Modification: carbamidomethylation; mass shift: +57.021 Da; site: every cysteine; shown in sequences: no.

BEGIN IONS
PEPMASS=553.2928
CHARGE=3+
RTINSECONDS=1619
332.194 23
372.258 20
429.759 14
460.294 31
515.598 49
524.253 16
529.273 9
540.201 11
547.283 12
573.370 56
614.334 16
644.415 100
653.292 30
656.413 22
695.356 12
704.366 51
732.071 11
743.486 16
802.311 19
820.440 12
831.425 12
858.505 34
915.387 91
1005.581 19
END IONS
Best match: IHSGEEFDVALKNAK (confidence 0.99)
Chemical formula: C73H116N20O24 | Calculated mass: 1656.8471 Da | Bonds covered: 10 of 14 | Protein: Thioredoxin-like protein CDSP32, chloroplastic (CDSP32, Q9SGS4) | Protein positions: 78-92
Peak identities: y3 332.19; y8²⁺ 429.76; y4 460.29; y14³⁺ 515.60; b5 524.25; precursor-H2O³⁺ 547.28; y5 573.37; y6 644.42; b6 653.29; y13-H2O²⁺ 695.36; y13²⁺ 704.37; y7 743.49; y8 858.51; b8 915.39; y9 1005.58

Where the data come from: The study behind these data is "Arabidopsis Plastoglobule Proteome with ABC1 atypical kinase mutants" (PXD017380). Sample from Arabidopsis thaliana. Conditions of this sample: strain: Col-0; time: 2.5 weeks growth; medium: soil, 16 hour photoperiod. The peptides come from proteins digested with trypsin. What were the spectra measured on? Q Exactive.